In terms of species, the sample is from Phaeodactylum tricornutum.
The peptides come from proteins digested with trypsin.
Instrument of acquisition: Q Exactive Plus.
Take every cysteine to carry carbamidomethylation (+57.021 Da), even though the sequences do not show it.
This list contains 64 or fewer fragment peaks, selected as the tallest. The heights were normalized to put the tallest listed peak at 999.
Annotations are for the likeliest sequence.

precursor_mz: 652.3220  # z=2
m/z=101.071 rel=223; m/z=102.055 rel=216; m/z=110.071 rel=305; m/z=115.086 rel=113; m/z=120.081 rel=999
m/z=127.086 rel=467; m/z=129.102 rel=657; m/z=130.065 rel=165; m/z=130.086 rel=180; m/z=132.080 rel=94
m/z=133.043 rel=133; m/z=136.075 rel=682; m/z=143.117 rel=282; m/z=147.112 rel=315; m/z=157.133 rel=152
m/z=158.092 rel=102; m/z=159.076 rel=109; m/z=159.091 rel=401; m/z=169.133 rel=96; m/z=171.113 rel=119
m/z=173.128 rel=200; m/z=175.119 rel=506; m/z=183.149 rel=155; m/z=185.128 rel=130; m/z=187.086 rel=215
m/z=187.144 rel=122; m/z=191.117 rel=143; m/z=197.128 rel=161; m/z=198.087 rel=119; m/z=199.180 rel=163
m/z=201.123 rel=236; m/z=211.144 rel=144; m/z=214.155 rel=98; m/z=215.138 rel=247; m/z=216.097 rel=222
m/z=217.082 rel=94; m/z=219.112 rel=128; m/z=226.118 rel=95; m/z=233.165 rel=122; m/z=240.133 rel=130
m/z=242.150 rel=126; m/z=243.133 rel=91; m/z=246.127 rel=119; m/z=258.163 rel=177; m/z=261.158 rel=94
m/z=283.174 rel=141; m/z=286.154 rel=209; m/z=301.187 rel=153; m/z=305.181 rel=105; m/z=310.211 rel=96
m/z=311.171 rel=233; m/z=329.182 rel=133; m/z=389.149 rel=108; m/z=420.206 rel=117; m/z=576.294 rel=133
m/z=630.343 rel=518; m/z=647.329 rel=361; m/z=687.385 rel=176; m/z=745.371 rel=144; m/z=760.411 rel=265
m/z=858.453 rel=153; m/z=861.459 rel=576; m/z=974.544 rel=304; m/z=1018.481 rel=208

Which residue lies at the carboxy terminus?
That is lysine (K).

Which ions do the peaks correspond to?
147.112: y1 +K | 305.181: y3 +GT | 420.206: y4 +D | 630.343: y6 +PI | 745.371: y7 +D | 858.453: y8 +L | 1018.481: y9 +C | 286.154: b2 +VW | 129.102: y1-H2O | 130.086: y1-NH3 | 258.163: a2 | 133.043: immonium C(cam) | 159.091: immonium W

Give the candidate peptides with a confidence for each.
VWCLDPIDGTK
Confidence: 99%

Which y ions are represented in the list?
y1, y3, y4, y6, y7, y8 and y9.

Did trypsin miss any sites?
There are none.

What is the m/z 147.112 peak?
Ion: y1. m/z: 147.112. Corresponds to the last residue (K), charge 1+.